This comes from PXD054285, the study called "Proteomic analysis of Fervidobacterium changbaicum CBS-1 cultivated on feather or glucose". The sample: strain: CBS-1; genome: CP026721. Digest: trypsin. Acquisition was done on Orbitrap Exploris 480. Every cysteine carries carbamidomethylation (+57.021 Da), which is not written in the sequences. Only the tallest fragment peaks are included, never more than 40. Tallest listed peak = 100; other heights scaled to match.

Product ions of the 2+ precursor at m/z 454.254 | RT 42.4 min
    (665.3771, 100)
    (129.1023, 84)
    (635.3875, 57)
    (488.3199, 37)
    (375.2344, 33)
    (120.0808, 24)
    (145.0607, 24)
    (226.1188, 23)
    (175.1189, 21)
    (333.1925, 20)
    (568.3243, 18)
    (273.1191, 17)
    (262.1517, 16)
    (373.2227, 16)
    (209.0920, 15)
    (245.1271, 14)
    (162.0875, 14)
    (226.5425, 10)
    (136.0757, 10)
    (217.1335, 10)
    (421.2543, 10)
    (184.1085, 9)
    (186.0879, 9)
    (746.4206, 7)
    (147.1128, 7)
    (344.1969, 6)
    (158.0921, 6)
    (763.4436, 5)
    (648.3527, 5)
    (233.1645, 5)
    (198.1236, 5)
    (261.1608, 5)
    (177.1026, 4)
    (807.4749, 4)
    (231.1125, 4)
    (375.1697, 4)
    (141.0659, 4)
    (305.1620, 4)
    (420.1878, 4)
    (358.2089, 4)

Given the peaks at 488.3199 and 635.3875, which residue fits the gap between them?
The gap is 147.0676, which matches phenylalanine (F), residue mass 147.0684.

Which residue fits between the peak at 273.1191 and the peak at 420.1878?
gap=147.0687; residue=phenylalanine (F); residue mass=147.0684

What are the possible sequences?
SGQFIISR (prob. 99%)

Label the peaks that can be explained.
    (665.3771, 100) [n/a]
    (129.1023, 84) [n/a]
    (635.3875, 57) [y5]
    (488.3199, 37) [y4]
    (375.2344, 33) [y3]
    (120.0808, 24) [imm. F]
    (145.0607, 24) [b2]
    (226.1188, 23) [n/a]
    (175.1189, 21) [y1]
    (333.1925, 20) [n/a]
    (568.3243, 18) [n/a]
    (273.1191, 17) [b3]
    (262.1517, 16) [y2]
    (373.2227, 16) [y6-18(2+)]
    (209.0920, 15) [n/a]
    (245.1271, 14) [a3]
    (162.0875, 14) [n/a]
    (226.5425, 10) [n/a]
    (136.0757, 10) [n/a]
    (217.1335, 10) [n/a]
    (421.2543, 10) [n/a]
    (184.1085, 9) [n/a]
    (186.0879, 9) [int GQ]
    (746.4206, 7) [y6-17]
    (147.1128, 7) [n/a]
    (344.1969, 6) [n/a]
    (158.0921, 6) [y1-17]
    (763.4436, 5) [y6]
    (648.3527, 5) [n/a]
    (233.1645, 5) [int FI-28]
    (198.1236, 5) [n/a]
    (261.1608, 5) [int FI]
    (177.1026, 4) [n/a]
    (807.4749, 4) [n/a]
    (231.1125, 4) [n/a]
    (375.1697, 4) [n/a]
    (141.0659, 4) [n/a]
    (305.1620, 4) [n/a]
    (420.1878, 4) [b4]
    (358.2089, 4) [y3-17]